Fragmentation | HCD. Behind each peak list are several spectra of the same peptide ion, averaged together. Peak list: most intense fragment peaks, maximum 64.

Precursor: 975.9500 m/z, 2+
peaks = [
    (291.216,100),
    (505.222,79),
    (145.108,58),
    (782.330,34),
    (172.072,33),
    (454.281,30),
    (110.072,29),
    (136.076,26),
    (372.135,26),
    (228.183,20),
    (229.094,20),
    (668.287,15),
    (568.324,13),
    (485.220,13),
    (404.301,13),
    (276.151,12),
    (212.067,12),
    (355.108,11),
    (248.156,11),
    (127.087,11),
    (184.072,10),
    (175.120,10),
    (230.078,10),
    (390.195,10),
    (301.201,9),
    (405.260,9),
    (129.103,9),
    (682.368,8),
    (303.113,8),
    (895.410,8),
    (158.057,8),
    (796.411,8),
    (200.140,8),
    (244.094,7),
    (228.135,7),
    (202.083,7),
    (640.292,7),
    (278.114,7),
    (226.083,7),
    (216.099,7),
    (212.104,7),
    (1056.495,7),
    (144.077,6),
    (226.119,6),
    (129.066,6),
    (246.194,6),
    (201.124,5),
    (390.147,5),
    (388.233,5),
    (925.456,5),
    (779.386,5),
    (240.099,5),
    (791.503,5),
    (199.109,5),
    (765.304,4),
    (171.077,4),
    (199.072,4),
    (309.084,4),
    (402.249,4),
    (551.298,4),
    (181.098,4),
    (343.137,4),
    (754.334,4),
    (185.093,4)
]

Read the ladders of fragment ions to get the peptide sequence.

The precursor sits at m/z 975.9500 with charge 2+, so the neutral mass is 1949.885 Da.

Start at 19.018 (water plus a proton) and follow the y series from the C-terminus:
y1 291.216: +272.198 = K(+144.10)
y2 454.281: +163.065 = Y
y3 568.324: +114.043 = N
y4 682.368: +114.044 = N
y5 796.411: +114.043 = N
y6 925.456: +129.045 = E
y7 1056.495: +131.039 = M
Gap between the last y ion and the whole peptide (MH+): 894.40 = a gap, not read here

The b series is read from the N-terminus and starts from a proton (1.007):
b1 276.151: +275.144 = M with the terminal +144.10
b2 390.195: +114.044 = N
b3 505.222: +115.027 = D
b4 668.287: +163.065 = Y
b5 782.330: +114.043 = N
b6 895.410: +113.080 = L/I

For the matched peptide, [iTRAQ4plex]-MNDYNIMENNNYK[iTRAQ4plex], the calculated mass is 1949.886 Da. The steps do not tell L from I, so the letters chosen there are not shown by the ladders.

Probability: 0.99
Identified fragments: {"immonium Y": 136.076, "cleaved tag": 145.108, "internal-NI-CO": 200.140, "internal-ND-CO": 202.083, "internal-EN-CO": 216.099, "internal-EN-H2O": 226.083, "internal-NI": 228.135, "internal-NN": 229.094, "internal-ND": 230.078, "internal-EN": 244.094, "a1": 248.156, "b1": 276.151, "internal-YN": 278.114, "y1": 291.216, "internal-NNN": 343.137, "b2": 390.195, "y2": 454.281, "b3": 505.222, "y3-NH3": 551.298, "y3": 568.324, "a4": 640.292, "b4": 668.287, "y4": 682.368, "a5": 754.334, "b5-NH3": 765.304, "y5-NH3": 779.386, "b5": 782.330, "y5": 796.411, "b6": 895.410, "y6": 925.456, "y7": 1056.495}